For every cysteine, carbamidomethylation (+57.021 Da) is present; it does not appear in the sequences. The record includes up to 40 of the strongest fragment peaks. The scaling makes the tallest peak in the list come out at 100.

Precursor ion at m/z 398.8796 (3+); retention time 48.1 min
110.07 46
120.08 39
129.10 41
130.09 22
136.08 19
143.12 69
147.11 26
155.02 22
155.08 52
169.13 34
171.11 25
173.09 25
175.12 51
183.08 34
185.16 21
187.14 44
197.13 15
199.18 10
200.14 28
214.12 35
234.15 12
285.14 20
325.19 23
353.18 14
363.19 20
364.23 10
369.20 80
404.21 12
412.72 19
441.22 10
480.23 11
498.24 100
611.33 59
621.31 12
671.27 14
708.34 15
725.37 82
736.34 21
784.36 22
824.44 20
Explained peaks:
175.12,y1
369.20,y3
498.24,y4
611.33,y5
725.37,y6
363.19,y6++
824.44,y7
412.72,y7++
480.23,y4-H2O
708.34,y6-NH3
404.21,y7-NH3++
183.08,b2-H2O
353.18,b4-H2O
173.09,a2
143.12,int GL-CO
171.11,int GL
214.12,int VN
110.07,imm H
Possible peptides:
1) EAGLVNLEGHR: confident, 99%
Modifications: none; Monoisotopic mass: 1193.6153 Da; Intensity explained: 58%; From protein: Phosphoserine aminotransferase (serC, A0A857DEW4); Organism: Dehalobacter restrictus; Precursor neutral mass: 1193.617 Da; Order not shown by the fragments: E1-L4, G9-H10

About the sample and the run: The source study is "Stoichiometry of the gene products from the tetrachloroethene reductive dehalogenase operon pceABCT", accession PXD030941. The sample was obtained from Dehalobacter restrictus. Digestion protease: trypsin. Fragmentation was carried out by HCD, with Orbitrap Exploris 480 as the instrument.